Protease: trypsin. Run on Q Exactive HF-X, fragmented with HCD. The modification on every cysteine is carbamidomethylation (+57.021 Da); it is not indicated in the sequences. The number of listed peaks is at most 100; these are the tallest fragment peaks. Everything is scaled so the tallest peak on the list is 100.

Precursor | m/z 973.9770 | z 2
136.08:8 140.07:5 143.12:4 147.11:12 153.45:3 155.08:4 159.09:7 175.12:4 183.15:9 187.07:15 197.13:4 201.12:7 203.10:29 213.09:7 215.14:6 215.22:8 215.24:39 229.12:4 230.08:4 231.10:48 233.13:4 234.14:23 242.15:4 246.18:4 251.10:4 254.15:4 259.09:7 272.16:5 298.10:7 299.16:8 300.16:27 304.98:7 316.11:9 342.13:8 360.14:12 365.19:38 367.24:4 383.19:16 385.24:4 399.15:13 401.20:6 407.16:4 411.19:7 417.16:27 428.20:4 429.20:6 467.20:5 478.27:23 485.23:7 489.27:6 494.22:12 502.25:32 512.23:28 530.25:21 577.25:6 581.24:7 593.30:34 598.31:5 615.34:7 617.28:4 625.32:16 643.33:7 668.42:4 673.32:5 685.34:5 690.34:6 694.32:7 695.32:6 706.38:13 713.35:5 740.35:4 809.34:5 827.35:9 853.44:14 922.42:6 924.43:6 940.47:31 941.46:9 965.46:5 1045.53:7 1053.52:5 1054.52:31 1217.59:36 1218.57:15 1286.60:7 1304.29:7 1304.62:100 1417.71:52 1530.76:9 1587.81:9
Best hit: TEEGLLSYNSFIDIMSK [confident, 99%]
Formula: C86H135N19O30S
Cleavages seen: 14 of 16
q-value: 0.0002
Observed mass: 1945.939 Da
Residues whose order the peaks leave open: T1-E2, S10-F11
Interpreted peaks: 136.08 Y immonium, 147.11 y1, 187.07 int(EG), 201.12 int(LS), 203.10 a2, 213.09 b2-H2O, 229.12 int(ID), 231.10 b2, 234.14 y2, 251.10 int(SY), 259.09 int(EE), 298.10 int(EEG-H2O), 300.16 int(EGL), 316.11 int(EEG), 342.13 b3-H2O, 360.14 b3, 365.19 y3, 399.15 b4-H2O, 417.16 b4, 429.20 int(EEGL), 478.27 y4, 489.27 int(FIDI), 502.25 a5, 512.23 b5-H2O, 530.25 b5, 593.30 y5, 615.34 a6, 625.32 b6-H2O, 643.33 b6, 706.38 y6, 940.47 y8, 965.46 parent-NH3++, 1054.52 y9, 1217.59 y10, 1286.60 y11-H2O, 1304.62 y11, 1417.71 y12, 1587.81 y14